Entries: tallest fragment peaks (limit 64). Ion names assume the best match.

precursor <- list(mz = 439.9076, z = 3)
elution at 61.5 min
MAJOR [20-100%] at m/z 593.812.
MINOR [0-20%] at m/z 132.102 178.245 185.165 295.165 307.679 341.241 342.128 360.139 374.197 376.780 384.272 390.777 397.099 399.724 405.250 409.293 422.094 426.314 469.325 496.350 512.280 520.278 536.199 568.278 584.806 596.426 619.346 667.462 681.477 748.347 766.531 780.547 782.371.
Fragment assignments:
132.102 y(1)
295.165 y(2)
399.724 y(6)²⁺
405.250 b(3)
520.278 b(4)
619.346 b(5)
512.280 b(8)²⁺
593.812 b(9)²⁺
584.806 b(9)-H2O²⁺
568.278 internal KFEY
Candidate: KYLDVKFEYL
How sure: near certain, 99%
Alternative assignments: none
Molecular formula: C65H96N12O17
Precursor mass error: -0.5 ppm
Intensity explained: 71%
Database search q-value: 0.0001
Organism: Homo sapiens
Precursor neutral mass: 1316.701 Da

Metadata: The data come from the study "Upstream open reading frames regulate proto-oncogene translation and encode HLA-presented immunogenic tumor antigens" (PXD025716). The analysed material came from Homo sapiens. Experimental condition: material: CD34-enriched hematopoietic progenitor cells from mobilized blood; clinical group: benign (no hematological malignancy); extract: HLA class I peptides (W6/32 immunoaffinity); method: nano-LC-MS/MS, Orbitrap Fusion Lumos, CID, positive. The peptides went into the measurement without being digested by a protease. Ion dissociation was performed by CID.